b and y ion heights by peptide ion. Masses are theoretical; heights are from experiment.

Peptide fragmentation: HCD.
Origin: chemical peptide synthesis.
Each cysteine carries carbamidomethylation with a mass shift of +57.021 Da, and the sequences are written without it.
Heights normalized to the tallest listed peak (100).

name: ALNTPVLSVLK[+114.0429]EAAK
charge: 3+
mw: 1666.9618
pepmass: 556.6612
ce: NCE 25
1. 147.113;5 [y(1)]
2. 185.128;35 [b(2)]
3. 218.150;5 [y(2)]
4. 289.187;3 [y(3)]
5. 299.171;7 [b(3)]
6. 387.229;7 [y(6) 2+]
7. 400.219;8 [b(4)]
8. 418.230;7 [y(4)]
9. 436.764;4 [y(7) 2+]
10. 480.280;5 [y(8) 2+]
11. 536.822;4 [y(9) 2+]
12. 586.356;1 [y(10) 2+]
13. 596.340;3 [b(6)]
14. 625.877;3 [b(11) 2+]
15. 634.882;100 [y(11) 2+]
16. 660.367;20 [y(5)]
17. 685.406;35 [y(12) 2+]
18. 709.424;1 [b(7)]
19. 742.428;83 [y(13) 2+]
20. 761.435;1 [b(14) 2+]
21. 773.452;22 [y(6)]
22. 796.456;2 [b(8)]
23. 798.970;4 [y(14) 2+]
24. 872.520;6 [y(7)]
25. 895.525;2 [b(9)]
26. 959.552;15 [y(8)]
27. 1072.636;8 [y(9)]
28. 1171.704;1 [y(10)]
29. 1268.757;9 [y(11)]

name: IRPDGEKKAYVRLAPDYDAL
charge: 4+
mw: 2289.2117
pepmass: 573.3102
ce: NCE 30
1. 132.102;100 [y(1)]
2. 203.139;27 [y(2)]
3. 270.192;10 [b(2)]
4. 462.767;26 [b(8) 2+]
5. 471.937;1 [b(12) 3+]
6. 482.272;24 [b(4)]
7. 498.285;24 [b(9) 2+]
8. 517.269;3 [y(9) 2+]
9. 533.311;24 [b(14) 3+]
10. 539.294;2 [b(5)]
11. 565.662;3 [b(15) 3+]
12. 579.817;6 [b(10) 2+]
13. 604.004;80 [b(16) 3+]
14. 629.351;5 [b(11) 2+]
15. 658.358;14 [b(17) 3+]
16. 668.336;20 [b(6)]
17. 696.701;86 [b(18) 3+]
18. 707.402;4 [b(12) 2+]
19. 720.380;12 [b(19) 3+]
20. 796.431;22 [b(7)]
21. 799.462;26 [b(14) 2+]
22. 905.502;24 [b(16) 2+]
23. 987.034;2 [b(17) 2+]
24. 1044.547;20 [b(18) 2+]

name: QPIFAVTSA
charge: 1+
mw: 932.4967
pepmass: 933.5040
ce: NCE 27
1. 226.119;13 [b(2)]
2. 278.135;19 [y(3)]
3. 339.203;68 [b(3)]
4. 486.271;19 [b(4)]
5. 557.308;65 [b(5)]
6. 595.309;16 [y(6)]
7. 656.377;100 [b(6)]
8. 757.424;32 [b(7)]
9. 844.456;16 [b(8)]

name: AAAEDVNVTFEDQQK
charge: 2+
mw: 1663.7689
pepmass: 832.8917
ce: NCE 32
1. 143.081;53 [b(2)]
2. 147.113;15 [y(1)]
3. 214.119;48 [b(3)]
4. 275.171;9 [y(2)]
5. 343.161;15 [b(4)]
6. 403.230;13 [y(3)]
7. 458.188;26 [b(5)]
8. 518.257;38 [y(4)]
9. 557.257;12 [b(6)]
10. 647.299;31 [y(5)]
11. 671.299;7 [b(7)]
12. 770.368;5 [b(8)]
13. 794.368;43 [y(6)]
14. 895.416;100 [y(7)]
15. 994.484;26 [y(8)]
16. 1108.527;59 [y(9)]
17. 1207.595;16 [y(10)]
18. 1322.622;24 [y(11)]

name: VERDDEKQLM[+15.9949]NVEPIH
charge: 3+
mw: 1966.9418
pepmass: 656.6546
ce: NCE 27
1. 156.077;100 [y(1)]
2. 229.118;2 [b(2)]
3. 269.161;4 [y(2)]
4. 366.214;27 [y(3)]
5. 484.747;2 [y(8) 2+]
6. 495.256;4 [y(4)]
7. 500.738;9 [b(8) 2+]
8. 548.776;4 [y(9) 2+]
9. 557.280;13 [b(9) 2+]
10. 594.325;4 [y(5)]
11. 615.273;13 [b(5)]
12. 630.798;9 [b(10) 2+]
13. 677.345;4 [y(11) 2+]
14. 687.820;9 [b(11) 2+]
15. 708.367;11 [y(6)]
16. 737.354;11 [b(12) 2+]
17. 744.316;13 [b(6)]
18. 801.875;20 [b(13) 2+]
19. 850.401;18 [b(14) 2+]
20. 855.403;9 [y(7)]
21. 872.411;11 [b(7)]
22. 906.943;29 [b(15) 2+]
23. 968.487;7 [y(8)]
24. 1000.469;4 [b(8)]
25. 1113.553;4 [b(9)]

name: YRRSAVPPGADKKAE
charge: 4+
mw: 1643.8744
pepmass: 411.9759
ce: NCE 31
1. 148.060;6 [y(1)]
2. 238.147;4 [y(4) 2+]
3. 277.493;3 [b(7) 3+]
4. 295.661;3 [y(5) 2+]
5. 317.675;10 [b(5) 2+]
6. 331.179;2 [y(6) 2+]
7. 347.193;10 [y(3)]
8. 367.209;100 [b(6) 2+]
9. 408.217;5 [y(8) 2+]
10. 415.735;12 [b(7) 2+]
11. 456.743;6 [y(9) 2+]
12. 475.287;4 [y(4)]
13. 476.273;6 [b(3)]
14. 492.772;43 [b(9) 2+]
15. 499.948;4 [b(14) 3+]
16. 506.277;8 [y(10) 2+]
17. 528.291;7 [b(10) 2+]
18. 585.804;17 [b(11) 2+]
19. 590.314;8 [y(5)]
20. 649.852;4 [b(12) 2+]
21. 661.352;3 [y(6)]
22. 718.373;8 [y(7)]
23. 815.426;4 [y(8)]